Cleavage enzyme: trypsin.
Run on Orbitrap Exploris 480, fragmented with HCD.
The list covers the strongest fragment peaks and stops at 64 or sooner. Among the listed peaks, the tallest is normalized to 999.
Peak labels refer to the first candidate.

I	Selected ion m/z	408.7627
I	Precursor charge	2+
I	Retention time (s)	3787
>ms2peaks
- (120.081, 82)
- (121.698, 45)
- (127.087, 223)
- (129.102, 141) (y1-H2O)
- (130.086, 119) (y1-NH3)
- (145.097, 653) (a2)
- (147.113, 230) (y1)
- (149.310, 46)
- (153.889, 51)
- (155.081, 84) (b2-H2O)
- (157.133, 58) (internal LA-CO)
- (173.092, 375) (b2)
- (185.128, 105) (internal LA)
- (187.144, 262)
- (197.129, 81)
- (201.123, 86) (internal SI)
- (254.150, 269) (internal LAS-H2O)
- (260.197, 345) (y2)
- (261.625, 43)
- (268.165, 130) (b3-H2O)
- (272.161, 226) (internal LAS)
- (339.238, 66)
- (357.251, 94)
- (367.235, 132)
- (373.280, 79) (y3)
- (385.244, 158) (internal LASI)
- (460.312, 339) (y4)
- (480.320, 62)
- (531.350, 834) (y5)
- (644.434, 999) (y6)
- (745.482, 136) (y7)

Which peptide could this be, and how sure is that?
ATLASIIK
Match confidence: 99%